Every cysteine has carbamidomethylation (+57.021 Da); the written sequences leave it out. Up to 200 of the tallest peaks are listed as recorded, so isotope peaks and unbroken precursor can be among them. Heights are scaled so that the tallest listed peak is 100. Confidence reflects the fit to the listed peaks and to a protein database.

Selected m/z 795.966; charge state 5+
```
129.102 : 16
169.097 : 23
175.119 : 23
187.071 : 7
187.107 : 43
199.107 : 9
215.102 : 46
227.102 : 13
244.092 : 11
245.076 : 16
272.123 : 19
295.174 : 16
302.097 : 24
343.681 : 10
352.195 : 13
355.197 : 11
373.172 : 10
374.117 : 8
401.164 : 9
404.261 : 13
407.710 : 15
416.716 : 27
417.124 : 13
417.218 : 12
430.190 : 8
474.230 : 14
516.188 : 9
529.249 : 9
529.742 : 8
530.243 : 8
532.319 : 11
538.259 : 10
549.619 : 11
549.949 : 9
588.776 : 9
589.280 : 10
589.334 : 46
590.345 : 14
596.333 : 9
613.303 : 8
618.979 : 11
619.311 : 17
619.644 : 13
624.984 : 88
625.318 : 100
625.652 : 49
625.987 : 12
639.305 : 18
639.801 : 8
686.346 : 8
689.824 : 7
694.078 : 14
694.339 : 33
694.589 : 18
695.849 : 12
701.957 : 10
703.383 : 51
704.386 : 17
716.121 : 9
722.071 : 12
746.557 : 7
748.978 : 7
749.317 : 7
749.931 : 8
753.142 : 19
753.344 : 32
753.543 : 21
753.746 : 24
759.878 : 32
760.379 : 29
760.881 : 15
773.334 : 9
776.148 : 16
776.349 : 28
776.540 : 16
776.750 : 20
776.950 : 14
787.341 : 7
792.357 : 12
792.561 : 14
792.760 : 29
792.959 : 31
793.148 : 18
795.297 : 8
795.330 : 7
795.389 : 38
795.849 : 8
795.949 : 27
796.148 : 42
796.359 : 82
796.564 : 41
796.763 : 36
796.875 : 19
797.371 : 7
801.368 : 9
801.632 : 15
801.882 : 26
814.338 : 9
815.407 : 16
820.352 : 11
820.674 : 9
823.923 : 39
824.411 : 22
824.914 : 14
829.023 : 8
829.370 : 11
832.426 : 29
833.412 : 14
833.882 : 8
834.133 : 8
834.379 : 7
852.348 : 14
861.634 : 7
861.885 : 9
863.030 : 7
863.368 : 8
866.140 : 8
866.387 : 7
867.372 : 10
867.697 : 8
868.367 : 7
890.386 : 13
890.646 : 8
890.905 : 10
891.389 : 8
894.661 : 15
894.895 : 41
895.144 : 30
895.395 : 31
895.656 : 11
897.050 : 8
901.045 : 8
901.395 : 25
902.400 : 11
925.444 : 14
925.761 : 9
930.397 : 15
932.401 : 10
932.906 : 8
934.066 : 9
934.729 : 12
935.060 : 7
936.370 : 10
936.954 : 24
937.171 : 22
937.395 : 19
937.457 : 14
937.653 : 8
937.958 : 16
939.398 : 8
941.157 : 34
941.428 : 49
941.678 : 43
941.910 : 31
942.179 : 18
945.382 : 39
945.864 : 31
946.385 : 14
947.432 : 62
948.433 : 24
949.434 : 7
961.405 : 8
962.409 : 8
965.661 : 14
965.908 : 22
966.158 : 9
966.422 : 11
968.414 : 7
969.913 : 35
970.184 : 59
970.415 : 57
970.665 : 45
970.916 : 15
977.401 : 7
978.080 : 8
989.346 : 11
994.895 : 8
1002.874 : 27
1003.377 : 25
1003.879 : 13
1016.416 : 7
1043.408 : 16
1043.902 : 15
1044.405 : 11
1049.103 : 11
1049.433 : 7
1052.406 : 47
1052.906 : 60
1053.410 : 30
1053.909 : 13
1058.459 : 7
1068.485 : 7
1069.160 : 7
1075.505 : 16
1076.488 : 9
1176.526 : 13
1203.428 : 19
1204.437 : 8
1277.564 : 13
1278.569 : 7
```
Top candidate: VDGEDEEGKEDGREEGKEDPEKGALTTQDENGQTKR
Probability correct: 90%
Alternatives: -
PTMs: none | Molecular formula: C158H255N49O71 | Bond coverage: 20 of 35 | Protein match: A-kinase anchor protein 8-like (AKAP8L, Q9ULX6)
Identified fragments:
625.318: y17 3+ isotope
624.984: y17 3+
703.383: y6
625.652: y17 3+ 2nd isotope
215.102: b2
589.334: y5
187.107: a2
823.923: y15 2+
759.878: y14 2+
753.344: y34 5+ isotope
792.959: precursor-NH3 5+ 2nd isotope
832.426: y7
792.760: precursor-NH3 5+ isotope
760.379: y14 2+ isotope
776.349: y35 5+ isotope
416.716: y7 2+
302.097: int(DGE)
753.746: y34 5+ 3rd isotope
175.119: y1
753.543: y34 5+ 2nd isotope
272.123: b3
753.142: y34 5+
639.305: y11 2+
704.386: y6 isotope
776.148: y35 5+
295.174: y5 2+
1075.505: y9
930.397: b17 2+
760.881: y14 2+ 2nd isotope
407.710: y7-H2O 2+
792.561: precursor-NH3 5+
474.230: y8 2+
404.261: y3
352.195: y6 2+
417.124: int(DGED)
792.357: precursor-H2O 5+
695.849: y12 2+
625.987: y17 3+ 3rd isotope
417.218: y7 2+ isotope
355.197: int(PEK)
532.319: y4
549.619: y15 3+
538.259: y9 2+
589.280: y10 2+ isotope
343.681: y6-NH3 2+
701.957: b19 3+
373.172: a4
529.249: y9-H2O 2+
401.164: b4
516.188: b5
588.776: y10 2+
549.949: y15 3+ isotope
430.190: int(GKED)
530.243: y9-NH3 2+ isotope
374.117: int(EDE)
529.742: y9-NH3 2+

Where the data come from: In terms of species, the sample is from Homo sapiens. Sample details: clinical group: histologically normal; time: fetal; material: liver; extract: basic reversed-phase peptide fractionation; method: basic reversed-phase fractionation, LTQ Orbitrap Elite; fraction: 20. Peptides were generated by digestion with trypsin. Fragment ions were generated by HCD.